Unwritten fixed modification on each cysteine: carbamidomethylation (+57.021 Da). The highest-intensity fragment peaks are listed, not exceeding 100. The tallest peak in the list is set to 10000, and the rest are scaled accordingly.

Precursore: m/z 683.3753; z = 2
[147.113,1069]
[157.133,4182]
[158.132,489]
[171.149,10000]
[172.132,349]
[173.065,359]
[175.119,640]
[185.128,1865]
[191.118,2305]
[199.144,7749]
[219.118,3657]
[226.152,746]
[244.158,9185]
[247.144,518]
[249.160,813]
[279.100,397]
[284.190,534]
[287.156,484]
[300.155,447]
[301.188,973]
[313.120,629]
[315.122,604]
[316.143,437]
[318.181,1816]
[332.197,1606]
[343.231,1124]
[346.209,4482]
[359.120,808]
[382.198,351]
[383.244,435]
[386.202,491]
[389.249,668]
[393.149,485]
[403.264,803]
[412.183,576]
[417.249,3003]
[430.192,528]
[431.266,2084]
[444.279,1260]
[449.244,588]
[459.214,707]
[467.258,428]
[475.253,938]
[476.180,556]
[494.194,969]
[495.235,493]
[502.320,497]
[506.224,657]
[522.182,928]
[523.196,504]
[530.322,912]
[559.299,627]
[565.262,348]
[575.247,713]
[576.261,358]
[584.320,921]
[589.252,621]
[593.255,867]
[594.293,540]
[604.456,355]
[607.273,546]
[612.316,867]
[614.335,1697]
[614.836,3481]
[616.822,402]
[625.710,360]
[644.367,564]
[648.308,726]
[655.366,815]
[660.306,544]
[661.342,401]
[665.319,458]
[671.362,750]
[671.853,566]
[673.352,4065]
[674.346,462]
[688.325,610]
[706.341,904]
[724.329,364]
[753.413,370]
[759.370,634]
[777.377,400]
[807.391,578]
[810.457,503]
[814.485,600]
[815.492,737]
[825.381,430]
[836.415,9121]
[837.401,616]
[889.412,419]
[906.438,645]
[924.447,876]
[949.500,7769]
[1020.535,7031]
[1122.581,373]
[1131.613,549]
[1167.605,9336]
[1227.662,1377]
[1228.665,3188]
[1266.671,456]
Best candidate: VVFALYNDTVPK (0.99)
Modifications: none
Elemental formula: C65H100N14O18
Monoisotopic mass: 1364.7340 Da
Precursor error: +1.5 ppm
Share of listed intensity explained: 55%
Bonds covered: 10 of 11
Species: Toxoplasma gondii
Neutral mass: 1364.736 Da
Stretches of unproven order: N7-D8
Ion assignments:
  171.15 a2
  1167.61 y10
  836.42 y7
  949.50 y8
  199.14 b2
  1020.54 y9
  346.21 b3
  157.13 internal AL-CO
  673.35 y6
  417.25 b4
  431.27 internal VFAL
  185.13 internal AL
  318.18 internal VFA
  332.20 internal FAL
  444.28 y4
  343.23 y3
  147.11 y1
  475.25 y8++
  506.22 internal LYND
  430.19 internal NDTV
  247.14 internal VF
  1266.67 y11
  1122.58 b10

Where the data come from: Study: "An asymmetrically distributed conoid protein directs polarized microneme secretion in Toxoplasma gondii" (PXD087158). The sample analysed here came from Toxoplasma gondii ME49. Sample details: extract: streptavidin enrichment of biotinylated proteins, in-gel tryptic digest. The proteins had been digested by trypsin.